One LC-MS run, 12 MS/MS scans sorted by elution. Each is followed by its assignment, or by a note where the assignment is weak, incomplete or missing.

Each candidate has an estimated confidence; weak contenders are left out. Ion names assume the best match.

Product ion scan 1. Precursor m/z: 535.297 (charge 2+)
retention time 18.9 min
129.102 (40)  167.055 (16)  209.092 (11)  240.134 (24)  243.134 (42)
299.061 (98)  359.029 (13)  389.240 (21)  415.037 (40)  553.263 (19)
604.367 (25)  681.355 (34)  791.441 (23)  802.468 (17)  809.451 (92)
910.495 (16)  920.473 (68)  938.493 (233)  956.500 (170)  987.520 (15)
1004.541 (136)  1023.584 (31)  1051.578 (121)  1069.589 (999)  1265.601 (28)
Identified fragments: 209.09: b2 | 243.13: y2-H2O | 389.24: y3 | 553.26: b5 | 604.37: y5 | 681.36: b6 | 791.44: b7-H2O | 809.45: b7 | 910.50: a8 | 938.49: b8 | 1069.59: precursor
Shortlist:
* (pyro)-QPEKSKKEL, 99%
Calculated monoisotopic mass: 1068.5815 Da

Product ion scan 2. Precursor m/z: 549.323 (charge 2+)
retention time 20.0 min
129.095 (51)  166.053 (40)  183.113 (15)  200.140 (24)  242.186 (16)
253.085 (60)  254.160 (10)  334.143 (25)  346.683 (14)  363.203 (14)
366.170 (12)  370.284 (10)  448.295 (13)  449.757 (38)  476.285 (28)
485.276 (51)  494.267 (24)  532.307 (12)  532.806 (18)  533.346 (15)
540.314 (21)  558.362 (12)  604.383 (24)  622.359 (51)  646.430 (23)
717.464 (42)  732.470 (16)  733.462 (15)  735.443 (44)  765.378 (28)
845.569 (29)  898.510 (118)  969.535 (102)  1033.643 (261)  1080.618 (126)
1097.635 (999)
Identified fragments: 166.05: y1 | 183.11: b2-NH3 | 200.14: b2 | 253.09: y2 | 363.20: b3 | 366.17: y3 | 370.28: int LKK | 448.30: a4 | 449.76: y7^2 | 476.29: b4 | 485.28: y8^2 | 494.27: y4 | 533.35: int YLKK | 540.31: precursor-H2O^2 | 558.36: y5-CH4SO | 604.38: b5 | 622.36: y5 | 732.47: b6 | 735.44: y6 | 845.57: b7 | 898.51: y7 | 969.54: y8 | 1097.64: precursor
Shortlist:
* KAYLKKISM(ox), 99%
Calculated monoisotopic mass: 1096.6315 Da

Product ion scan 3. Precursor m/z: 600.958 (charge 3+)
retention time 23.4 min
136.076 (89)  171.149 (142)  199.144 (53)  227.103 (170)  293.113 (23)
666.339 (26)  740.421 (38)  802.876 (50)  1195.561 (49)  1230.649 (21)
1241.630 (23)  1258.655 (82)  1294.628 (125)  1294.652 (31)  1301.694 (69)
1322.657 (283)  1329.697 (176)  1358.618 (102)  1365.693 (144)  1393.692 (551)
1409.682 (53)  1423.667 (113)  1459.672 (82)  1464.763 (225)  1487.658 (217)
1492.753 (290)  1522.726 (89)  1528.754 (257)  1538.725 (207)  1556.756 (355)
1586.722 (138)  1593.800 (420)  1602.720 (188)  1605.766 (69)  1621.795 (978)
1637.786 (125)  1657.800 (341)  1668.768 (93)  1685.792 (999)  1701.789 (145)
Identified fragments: 136.08: imm Y | 171.15: a2 | 199.14: b2 | 227.10: y2-H2O | 293.11: int YE | 1258.66: b10-CH4SO | 1294.65: a10 | 1322.66: b10 | 1329.70: b11-CH4SO | 1365.69: a11 | 1393.69: b11 | 1409.68: y11-CH4SO | 1492.75: b12-CH4SO | 1528.75: a12 | 1538.73: y12-CH4SO | 1556.76: b12 | 1602.72: y12 | 1621.80: b13-CH4SO | 1637.79: y13-CH4SO | 1657.80: a13 | 1668.77: b13-NH3 | 1685.79: b13 | 1701.79: y13
Shortlist:
* VVEFRHM(ox)RNHAYEP, 90%
Calculated monoisotopic mass: 1799.8526 Da

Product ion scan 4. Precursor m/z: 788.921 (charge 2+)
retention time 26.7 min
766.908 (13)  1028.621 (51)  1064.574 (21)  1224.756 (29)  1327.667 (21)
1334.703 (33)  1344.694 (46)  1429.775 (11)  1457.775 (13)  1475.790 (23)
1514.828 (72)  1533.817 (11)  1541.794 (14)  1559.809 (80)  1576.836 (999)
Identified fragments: 1327.67: b11-NH3 | 1344.69: b11 | 1429.78: a12 | 1457.78: b12 | 1576.84: precursor
Shortlist:
* GRVYFVNHNTRIT, 60%

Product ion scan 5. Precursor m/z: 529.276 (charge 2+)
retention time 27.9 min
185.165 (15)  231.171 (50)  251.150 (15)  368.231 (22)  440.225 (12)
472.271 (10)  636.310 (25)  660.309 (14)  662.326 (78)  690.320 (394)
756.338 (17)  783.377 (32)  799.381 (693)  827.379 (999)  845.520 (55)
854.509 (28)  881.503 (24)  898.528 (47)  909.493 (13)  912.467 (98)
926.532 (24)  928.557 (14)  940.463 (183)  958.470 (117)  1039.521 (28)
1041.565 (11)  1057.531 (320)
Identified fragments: 231.17: y2 | 251.15: int HL | 368.23: y3 | 440.23: b4 | 662.33: a6 | 690.32: b6 | 756.34: int PRDSYH | 799.38: a7 | 827.38: b7 | 912.47: a8 | 940.46: b8
Shortlist:
* APRDSYHLV, 99%
Calculated monoisotopic mass: 1056.5352 Da

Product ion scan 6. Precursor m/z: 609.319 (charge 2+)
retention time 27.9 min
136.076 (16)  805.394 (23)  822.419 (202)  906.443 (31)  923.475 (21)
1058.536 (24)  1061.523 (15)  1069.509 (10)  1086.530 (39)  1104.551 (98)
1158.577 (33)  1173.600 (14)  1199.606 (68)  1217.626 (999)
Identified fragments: 136.08: imm Y | 805.39: b7-NH3 | 822.42: b7 | 906.44: b8-NH3 | 923.48: b8 | 1058.54: a9 | 1061.52: y9 | 1069.51: b9-NH3 | 1086.53: b9 | 1217.63: precursor
Shortlist:
* RPREAPDTYL, 90%
Calculated monoisotopic mass: 1216.6200 Da

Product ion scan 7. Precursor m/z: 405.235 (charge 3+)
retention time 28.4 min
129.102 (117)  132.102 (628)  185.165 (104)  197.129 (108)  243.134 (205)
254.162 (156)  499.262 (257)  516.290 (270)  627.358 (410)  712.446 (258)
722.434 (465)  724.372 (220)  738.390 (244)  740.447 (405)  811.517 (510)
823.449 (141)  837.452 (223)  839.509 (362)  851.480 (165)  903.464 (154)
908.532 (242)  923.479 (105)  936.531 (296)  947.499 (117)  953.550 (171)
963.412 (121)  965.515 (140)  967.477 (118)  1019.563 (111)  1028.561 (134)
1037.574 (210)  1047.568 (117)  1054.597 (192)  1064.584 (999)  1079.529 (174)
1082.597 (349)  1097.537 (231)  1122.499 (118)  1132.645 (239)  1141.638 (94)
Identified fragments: 132.10: y1 | 243.13: y2-H2O | 254.16: b2 | 499.26: b5 | 627.36: b6 | 712.45: a7 | 722.43: b7-H2O | 740.45: b7 | 811.52: a8 | 839.51: b8 | 936.53: b9-NH3 | 953.55: b9 | 1054.60: a10 | 1064.58: b10-H2O | 1082.60: b10
Shortlist:
* RPSTGKIVNEL, 99%
Calculated monoisotopic mass: 1212.6826 Da

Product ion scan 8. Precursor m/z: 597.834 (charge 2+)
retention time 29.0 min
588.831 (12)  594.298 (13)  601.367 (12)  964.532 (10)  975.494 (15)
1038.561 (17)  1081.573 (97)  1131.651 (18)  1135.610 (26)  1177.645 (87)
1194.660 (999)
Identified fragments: 588.83: precursor-H2O^2 | 594.30: b5 | 601.37: y5 | 975.49: b8-NH3 | 1038.56: y9 | 1194.66: precursor
Shortlist:
* RPNPELREAL, 60%

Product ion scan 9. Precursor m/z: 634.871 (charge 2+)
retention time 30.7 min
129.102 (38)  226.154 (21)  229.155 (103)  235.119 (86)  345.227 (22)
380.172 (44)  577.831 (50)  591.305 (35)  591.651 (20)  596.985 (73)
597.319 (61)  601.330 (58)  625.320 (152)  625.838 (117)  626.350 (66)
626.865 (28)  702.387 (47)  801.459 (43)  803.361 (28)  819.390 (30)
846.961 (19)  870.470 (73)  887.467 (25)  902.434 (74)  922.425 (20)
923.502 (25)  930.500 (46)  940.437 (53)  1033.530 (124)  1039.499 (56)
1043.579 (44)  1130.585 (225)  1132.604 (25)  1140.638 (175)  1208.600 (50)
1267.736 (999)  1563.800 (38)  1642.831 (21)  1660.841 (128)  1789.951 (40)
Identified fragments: 226.15: b2 | 626.35: precursor-NH3^2 | 702.39: y7 | 801.46: y8 | 930.50: y9 | 1043.58: y10 | 1140.64: y11
Shortlist:
* KPIEVQVGGRSV, 90%
Calculated monoisotopic mass: 1267.7248 Da

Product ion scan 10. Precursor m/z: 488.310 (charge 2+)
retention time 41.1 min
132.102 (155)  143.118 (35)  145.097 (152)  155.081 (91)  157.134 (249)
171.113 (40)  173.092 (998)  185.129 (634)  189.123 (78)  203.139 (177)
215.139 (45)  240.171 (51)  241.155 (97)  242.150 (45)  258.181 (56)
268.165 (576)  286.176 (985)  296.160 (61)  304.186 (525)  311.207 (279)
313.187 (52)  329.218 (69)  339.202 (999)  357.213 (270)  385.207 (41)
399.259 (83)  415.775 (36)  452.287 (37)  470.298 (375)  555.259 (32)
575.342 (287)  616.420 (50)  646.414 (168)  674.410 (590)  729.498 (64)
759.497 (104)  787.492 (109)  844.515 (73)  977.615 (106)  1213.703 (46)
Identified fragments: 132.10: y1 | 171.11: y2-H2O | 189.12: y2 | 575.34: b5 | 646.41: a6 | 674.41: b6 | 759.50: a7 | 787.49: b7 | 844.52: b8
Shortlist:
* RPHLAVIGL, 90%
Calculated monoisotopic mass: 974.6025 Da

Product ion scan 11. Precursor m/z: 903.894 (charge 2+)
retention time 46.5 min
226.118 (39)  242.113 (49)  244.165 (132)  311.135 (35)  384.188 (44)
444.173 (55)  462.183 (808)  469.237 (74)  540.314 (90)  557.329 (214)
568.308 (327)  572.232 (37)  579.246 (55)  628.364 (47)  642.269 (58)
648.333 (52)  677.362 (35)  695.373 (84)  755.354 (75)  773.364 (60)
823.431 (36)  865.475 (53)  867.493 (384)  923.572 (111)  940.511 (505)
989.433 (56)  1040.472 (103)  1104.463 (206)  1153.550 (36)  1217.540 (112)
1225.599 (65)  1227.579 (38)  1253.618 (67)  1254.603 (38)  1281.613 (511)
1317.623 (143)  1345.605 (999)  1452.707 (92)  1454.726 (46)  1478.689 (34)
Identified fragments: 242.11: int PGS | 444.17: y5-H2O | 462.18: y5 | 572.23: y6-H2O | 989.43: b8 | 1104.46: b9 | 1153.55: b10-CH4SO | 1217.54: b10 | 1281.61: b11-CH4SO | 1345.61: b11
Shortlist:
* (ac)-M(ox)ESARENIDLQPGSSD, 90%
Calculated monoisotopic mass: 1805.7738 Da

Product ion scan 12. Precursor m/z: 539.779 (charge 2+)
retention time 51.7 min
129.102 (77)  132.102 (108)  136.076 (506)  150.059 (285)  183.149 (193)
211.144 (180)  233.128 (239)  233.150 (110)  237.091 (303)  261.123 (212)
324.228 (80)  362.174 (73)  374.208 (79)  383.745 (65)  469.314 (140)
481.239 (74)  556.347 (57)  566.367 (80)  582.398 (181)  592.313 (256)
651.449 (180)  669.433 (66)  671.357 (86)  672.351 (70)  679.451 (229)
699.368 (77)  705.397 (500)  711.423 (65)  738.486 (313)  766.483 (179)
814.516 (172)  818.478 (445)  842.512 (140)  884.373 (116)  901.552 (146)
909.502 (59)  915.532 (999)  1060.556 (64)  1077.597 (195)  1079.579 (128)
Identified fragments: 132.10: y1 | 233.15: y2 | 362.17: y3-H2O | 481.24: b5-H2O | 699.37: b7
Shortlist:
* SPQSVSLM(ox)TL, 90%
Calculated monoisotopic mass: 1077.5376 Da
Apparently also in the isolation window: YPLLKNISM (2+, m/z 539.80): 150.06: y1 | 237.09: y2 | 261.12: b2 | 374.21: b3 | 592.31: y5 | 705.40: y6 | 818.48: y7 | 842.51: b7 | 915.53: y8

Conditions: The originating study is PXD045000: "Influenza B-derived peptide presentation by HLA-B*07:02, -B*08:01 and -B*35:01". The sample comes from Homo sapiens. Sample conditions: strain: C1R.B*07:02; material: B-lymphoblastoid cells; genotype: transfected with HLA-B*07:02; treatment: uninfected; extract: HLA class I peptides immunopurified with W6/32 antibody; fraction: pool 4. The peptides were not produced by a protease digestion step. MS used: Q Exactive.